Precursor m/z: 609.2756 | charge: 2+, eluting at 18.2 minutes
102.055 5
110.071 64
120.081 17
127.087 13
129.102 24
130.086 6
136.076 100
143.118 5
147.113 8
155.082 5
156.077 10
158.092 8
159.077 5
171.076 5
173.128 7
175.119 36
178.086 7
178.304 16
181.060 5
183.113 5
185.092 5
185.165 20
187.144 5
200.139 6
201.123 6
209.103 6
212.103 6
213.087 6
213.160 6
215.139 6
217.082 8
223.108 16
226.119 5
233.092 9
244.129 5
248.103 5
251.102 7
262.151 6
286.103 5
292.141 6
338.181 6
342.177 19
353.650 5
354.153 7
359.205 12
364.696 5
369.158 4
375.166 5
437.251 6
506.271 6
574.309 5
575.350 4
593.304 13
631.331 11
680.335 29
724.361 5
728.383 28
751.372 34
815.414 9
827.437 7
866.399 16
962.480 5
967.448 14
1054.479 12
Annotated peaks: {"136.076": "Imm-Y", "175.119": "y1", "751.372": "y7", "680.335": "y6", "342.177": "y3-NH3", "120.081": "Imm-F", "866.399": "y8", "223.108": "a2", "967.448": "y9", "593.304": "y5", "1054.479": "y10", "359.205": "y3", "233.092": "b2-H2O", "217.082": "int(TD)", "158.092": "y1-NH3", "251.102": "b2", "262.151": "y2", "506.271": "y4", "185.092": "int(PS)", "159.077": "int(AS)"}
Peptide matches:
* YSTDASSFPSR (99%)
Modified residues: none
Molecular formula: C52H76N14O20
Monoisotopic mass: 1216.5360 Da
Error: +0.5 ppm
Bonds covered: 10 of 10
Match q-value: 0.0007
Species: Scylla paramamosain
Measured neutral mass: 1216.537 Da
Residues whose order the peaks leave open: none

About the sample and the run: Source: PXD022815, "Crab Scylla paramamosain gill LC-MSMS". Species of origin: Scylla paramamosain. Label-free proteomics of mud crab gills to study responses to low (5 ppt) and high (33 ppt) salinity compared with 25 ppt control, after 6 hours and 10 days of exposure. Three individuals per group were sampled. The digestion used trypsin. For these measurements the instrument was Orbitrap Fusion Lumos and fragmentation was done by HCD.